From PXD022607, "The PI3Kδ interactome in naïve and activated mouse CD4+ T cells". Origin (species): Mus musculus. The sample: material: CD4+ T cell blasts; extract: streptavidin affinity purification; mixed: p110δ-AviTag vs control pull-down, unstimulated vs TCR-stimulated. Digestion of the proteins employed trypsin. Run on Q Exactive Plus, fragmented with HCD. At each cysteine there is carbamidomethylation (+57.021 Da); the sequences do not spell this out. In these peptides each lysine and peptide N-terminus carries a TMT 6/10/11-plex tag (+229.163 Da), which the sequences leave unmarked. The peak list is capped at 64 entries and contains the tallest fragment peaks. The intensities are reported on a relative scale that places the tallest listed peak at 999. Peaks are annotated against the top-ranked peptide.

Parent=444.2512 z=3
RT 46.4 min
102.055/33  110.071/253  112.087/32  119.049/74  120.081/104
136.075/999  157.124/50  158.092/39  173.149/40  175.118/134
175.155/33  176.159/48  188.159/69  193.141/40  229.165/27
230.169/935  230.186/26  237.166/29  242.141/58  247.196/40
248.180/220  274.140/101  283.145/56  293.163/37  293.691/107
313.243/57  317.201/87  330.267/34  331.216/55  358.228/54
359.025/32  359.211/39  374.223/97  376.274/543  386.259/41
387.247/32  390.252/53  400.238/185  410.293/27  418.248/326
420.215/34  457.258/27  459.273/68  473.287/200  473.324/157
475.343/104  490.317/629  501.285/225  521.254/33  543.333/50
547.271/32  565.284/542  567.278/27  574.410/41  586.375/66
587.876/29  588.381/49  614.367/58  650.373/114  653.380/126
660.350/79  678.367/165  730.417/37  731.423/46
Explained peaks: 376.274 -> y1, 490.317 -> y2, 653.380 -> y3, 317.201 -> b1, 418.248 -> b2, 565.284 -> b3, 678.367 -> b4, 473.287 -> y2-NH3, 400.238 -> b2-H2O, 501.285 -> b3-CH4SO, 547.271 -> b3-H2O, 614.367 -> b4-CH4SO, 660.350 -> b4-H2O, 390.252 -> a2, 650.373 -> a4, 136.075 -> Imm-Y, 230.169 -> cleaved tag
Top candidate: STM(+15.99)LYNK, probability 99%
Molecular formula: C53[13C]8H101N11[15N]2O17S; Theoretical neutral mass: 1329.7368 Da; Precursor mass error: -3.8 ppm; Explained intensity: 65%; Source protein: PC4 and SFRS1-interacting protein (Psip1, Q99JF8); Protein positions: 414-420; Protein's organism: Mus musculus; Precursor neutral mass: 1329.732 Da